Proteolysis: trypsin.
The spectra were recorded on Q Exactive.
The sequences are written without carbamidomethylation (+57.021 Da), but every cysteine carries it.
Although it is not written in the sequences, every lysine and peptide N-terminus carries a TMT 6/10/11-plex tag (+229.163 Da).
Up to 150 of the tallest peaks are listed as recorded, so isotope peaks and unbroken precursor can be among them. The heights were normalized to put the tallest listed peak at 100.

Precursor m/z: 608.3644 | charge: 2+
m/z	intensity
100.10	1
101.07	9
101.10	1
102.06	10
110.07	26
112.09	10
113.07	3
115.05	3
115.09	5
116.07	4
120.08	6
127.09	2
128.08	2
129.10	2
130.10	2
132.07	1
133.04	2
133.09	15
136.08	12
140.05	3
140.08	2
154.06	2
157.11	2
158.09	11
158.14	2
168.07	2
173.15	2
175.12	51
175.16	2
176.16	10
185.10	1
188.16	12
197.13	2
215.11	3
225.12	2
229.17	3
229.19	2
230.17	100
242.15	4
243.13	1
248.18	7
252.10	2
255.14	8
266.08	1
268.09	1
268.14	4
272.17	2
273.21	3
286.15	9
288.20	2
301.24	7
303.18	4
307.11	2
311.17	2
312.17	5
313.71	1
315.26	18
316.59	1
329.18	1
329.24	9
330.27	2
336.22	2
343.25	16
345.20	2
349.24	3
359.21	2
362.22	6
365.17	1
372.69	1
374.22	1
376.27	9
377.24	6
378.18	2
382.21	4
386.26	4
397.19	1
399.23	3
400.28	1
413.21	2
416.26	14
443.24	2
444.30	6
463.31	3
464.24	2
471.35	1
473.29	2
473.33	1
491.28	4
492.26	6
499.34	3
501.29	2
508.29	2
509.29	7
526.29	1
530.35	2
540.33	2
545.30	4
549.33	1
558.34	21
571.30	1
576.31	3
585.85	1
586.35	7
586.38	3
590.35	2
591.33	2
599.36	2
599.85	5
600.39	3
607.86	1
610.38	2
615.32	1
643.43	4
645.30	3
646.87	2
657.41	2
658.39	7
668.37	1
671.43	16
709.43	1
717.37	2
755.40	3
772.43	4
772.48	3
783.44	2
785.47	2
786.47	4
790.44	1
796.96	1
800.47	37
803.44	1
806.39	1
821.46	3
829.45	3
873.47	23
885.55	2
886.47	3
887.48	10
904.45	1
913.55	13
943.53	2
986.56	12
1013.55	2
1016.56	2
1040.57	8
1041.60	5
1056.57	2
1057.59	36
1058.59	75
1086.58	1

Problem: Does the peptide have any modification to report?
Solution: None.

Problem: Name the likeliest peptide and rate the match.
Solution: ITNIELQR [0.99]

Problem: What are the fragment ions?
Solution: 175.12: y1 | 303.18: y2 | 416.26: y3 | 545.30: y4 | 658.39: y5 | 772.43: y6 | 873.47: y7 | 343.25: b1 | 444.30: b2 | 558.34: b3 | 671.43: b4 | 800.47: b5 | 913.55: b6 | 1041.60: b7 | 157.11: y1-H2O | 158.09: y1-NH3 | 286.15: y2-NH3 | 399.23: y3-NH3 | 755.40: y6-NH3 | 540.33: b3-H2O | 783.44: b5-NH3 | 315.26: a1 | 530.35: a3 | 643.43: a4 | 885.55: a6 | 599.36: precursor-H2O(2+) | 599.85: precursor-NH3(2+) | 311.17: TNI-H2O internal | 329.18: TNI internal | 101.07: imm Q | 102.06: imm E | 112.09: imm R-NH3 | 230.17: cleaved tag

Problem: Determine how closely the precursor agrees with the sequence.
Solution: Taking 608.3666 as the calculated m/z, the error equals -3.6 ppm.

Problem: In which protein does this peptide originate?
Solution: Transmembrane protein 161B (NEMVEDRAFT_v1g117848, A7SGV4), residues 362 to 369.

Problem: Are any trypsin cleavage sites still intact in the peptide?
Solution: No missed sites.